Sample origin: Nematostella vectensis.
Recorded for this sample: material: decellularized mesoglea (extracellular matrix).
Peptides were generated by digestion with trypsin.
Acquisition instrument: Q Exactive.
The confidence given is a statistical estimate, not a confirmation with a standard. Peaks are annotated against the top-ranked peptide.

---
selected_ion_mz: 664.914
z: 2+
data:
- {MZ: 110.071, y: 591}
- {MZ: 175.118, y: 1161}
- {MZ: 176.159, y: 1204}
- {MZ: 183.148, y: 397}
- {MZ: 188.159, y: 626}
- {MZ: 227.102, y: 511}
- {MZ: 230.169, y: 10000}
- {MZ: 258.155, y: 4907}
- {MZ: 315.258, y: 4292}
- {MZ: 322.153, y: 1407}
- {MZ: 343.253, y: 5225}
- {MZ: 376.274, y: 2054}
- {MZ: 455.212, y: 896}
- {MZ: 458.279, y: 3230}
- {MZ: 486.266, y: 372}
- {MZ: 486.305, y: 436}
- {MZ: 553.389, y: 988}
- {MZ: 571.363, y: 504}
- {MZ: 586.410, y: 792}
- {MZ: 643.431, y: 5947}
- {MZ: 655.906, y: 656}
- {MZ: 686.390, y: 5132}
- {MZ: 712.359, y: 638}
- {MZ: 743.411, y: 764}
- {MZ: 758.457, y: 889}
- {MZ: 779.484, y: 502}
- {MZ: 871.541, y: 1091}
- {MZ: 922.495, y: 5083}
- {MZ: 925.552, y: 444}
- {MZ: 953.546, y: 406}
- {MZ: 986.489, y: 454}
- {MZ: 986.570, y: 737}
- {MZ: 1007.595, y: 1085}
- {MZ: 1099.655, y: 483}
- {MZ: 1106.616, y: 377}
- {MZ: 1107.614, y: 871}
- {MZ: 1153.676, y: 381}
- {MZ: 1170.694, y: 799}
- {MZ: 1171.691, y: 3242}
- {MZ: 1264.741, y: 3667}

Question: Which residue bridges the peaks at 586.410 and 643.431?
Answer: The gap comes to 57.021. The residue that fits is glycine (G), residue mass 57.021.

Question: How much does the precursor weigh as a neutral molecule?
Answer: 1327.813 Da, where the mass equals 2 times (m/z − 1.00728).

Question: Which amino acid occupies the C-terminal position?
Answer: K, that is, lysine.

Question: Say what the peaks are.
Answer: 376.27 y1 | 586.41 y3 | 643.43 y4 | 758.46 y5 | 871.54 y6 | 986.57 y7 | 343.25 b1 | 458.28 b2 | 571.36 b3 | 686.39 b4 | 743.41 b5 | 953.55 b7 | 315.26 a1 | 925.55 a7 | 655.91 precursor-H2O²⁺ | 230.17 intact tag

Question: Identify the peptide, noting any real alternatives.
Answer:
- [TMT6plex]-LDLDGPLK[TMT6plex] - firm, 99%

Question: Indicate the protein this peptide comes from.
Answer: ADAM10 endopeptidase (NEMVEDRAFT_v1g175837, A7SZR7), residues 616 to 623; it is shared, with other genes numbering 1.